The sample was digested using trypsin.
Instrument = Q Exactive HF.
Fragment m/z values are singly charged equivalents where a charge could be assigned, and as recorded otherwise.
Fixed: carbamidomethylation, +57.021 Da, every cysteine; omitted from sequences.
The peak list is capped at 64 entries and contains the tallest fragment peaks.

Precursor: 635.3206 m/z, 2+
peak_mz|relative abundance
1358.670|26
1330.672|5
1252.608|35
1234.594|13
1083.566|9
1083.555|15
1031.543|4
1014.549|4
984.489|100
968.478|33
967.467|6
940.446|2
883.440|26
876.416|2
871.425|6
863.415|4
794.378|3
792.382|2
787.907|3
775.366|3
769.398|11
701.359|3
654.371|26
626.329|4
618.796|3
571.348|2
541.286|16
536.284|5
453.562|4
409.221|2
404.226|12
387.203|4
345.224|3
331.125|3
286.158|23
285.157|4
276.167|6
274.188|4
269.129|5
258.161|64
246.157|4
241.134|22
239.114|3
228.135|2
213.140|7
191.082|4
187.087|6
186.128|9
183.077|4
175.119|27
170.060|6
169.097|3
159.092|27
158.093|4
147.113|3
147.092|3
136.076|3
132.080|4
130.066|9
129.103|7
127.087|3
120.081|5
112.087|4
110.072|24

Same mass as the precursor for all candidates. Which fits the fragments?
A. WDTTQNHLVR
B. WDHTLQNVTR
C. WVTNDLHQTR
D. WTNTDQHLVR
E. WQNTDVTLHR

C = WVTNDLHQTR.

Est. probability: 99%
Explained peaks:
175.119  y1
276.167  y2
404.226  y3
541.286  y4
654.371  y5
769.398  y6
883.440  y7
984.489  y8
1083.555  y9
286.158  b2
387.203  b3
158.093  y1-NH3
967.467  y8-NH3
258.161  a2
331.125  int TND
110.072  imm(H)
112.087  imm(R-NH3)
159.092  imm(W)